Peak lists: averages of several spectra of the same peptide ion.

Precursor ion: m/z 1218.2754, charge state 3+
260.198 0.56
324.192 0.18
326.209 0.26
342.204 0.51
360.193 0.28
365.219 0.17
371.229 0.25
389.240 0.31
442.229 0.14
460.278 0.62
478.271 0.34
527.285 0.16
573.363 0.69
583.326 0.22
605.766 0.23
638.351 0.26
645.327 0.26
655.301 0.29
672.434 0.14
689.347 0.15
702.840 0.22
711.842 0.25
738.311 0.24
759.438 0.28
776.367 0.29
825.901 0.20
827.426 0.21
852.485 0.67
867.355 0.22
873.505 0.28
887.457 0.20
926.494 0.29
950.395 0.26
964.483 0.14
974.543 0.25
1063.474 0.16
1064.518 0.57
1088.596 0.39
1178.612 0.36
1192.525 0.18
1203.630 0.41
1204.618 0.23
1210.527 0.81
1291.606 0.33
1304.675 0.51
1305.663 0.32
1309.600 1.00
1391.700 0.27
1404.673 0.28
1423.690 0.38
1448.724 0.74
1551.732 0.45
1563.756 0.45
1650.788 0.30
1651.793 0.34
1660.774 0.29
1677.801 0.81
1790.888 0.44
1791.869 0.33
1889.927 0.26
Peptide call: EVIPSYFQDETLEVIVINDGSTDNTNSVLAELK [99%]
Modifications: none
Chemical formula: C160H254N38O59
Backbone bonds with an ion: 22 of 32
Interpreted peaks: b11 (1309.600), y16 (1677.801), y14 (1448.724), y5 (573.363), y4 (460.278), y2 (260.198), y12 (1304.675), b3 (342.204), y15 (1563.756), b13 (1551.732), y17 (1790.888), y11 (1203.630), y10 (1088.596), b14 13C (1651.793), y17 13C (1791.869), b11-H2O (1291.606), y12 13C (1305.663), y3 (389.240), b14 (1650.788), y16-NH3 (1660.774), y8 (873.505), b12-H2O (1404.673), y13 (1391.700), y18 (1889.927), y9 (974.543), y3-H2O (371.229), int(PSYFQD) (738.311), y11 13C (1204.618), b3-H2O (324.192), b6 (689.347), int(VIND) (442.229), b8 (964.483), y6 (672.434)

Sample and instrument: Species: Escherichia coli. The technique used to fragment the peptides was HCD.